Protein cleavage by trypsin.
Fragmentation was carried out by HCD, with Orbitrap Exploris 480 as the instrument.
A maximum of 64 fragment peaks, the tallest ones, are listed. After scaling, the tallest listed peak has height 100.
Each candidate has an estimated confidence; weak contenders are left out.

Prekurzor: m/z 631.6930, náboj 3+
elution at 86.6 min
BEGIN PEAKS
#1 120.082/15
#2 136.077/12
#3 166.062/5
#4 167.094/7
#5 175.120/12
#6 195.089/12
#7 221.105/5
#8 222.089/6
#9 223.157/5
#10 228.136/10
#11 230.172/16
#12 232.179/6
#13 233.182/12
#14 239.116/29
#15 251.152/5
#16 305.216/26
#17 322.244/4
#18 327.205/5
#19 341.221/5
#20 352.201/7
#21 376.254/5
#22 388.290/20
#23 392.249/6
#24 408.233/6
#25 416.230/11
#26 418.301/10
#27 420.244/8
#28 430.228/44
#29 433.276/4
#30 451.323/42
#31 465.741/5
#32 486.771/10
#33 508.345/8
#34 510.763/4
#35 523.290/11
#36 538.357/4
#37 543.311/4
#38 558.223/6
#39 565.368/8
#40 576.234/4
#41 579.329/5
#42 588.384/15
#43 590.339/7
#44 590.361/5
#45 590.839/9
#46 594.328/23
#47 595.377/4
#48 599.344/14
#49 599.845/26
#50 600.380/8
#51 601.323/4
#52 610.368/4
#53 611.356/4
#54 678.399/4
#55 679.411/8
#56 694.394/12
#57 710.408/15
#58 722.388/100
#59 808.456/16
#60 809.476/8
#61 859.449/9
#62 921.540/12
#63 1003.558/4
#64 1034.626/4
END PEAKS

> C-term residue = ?
It is lysine (K).

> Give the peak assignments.
451.323 → y1 +K(+304.21)
565.368 → y2 +N
679.411 → y3 +N
808.456 → y4 +E
921.540 → y5 +I
1034.626 → y6 +L
392.249 → b1 +(+304.21)-S
523.290 → b2 +M
594.328 → b3 +A
722.388 → b4 +Q
859.449 → b5 +H
430.228 → b5++
486.771 → b6++ +L
543.311 → b7++ +I
694.394 → a4
223.157 → internal-HL-CO
251.152 → internal-HL
305.216 → cleaved tag

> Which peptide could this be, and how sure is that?
(+304.21)-SMAQHLIENNK(+304.21)
Probability: 0.99

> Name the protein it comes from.
Dedicator of cytokinesis protein 9 (Dock9, Q8BIK4), residues 979 to 989.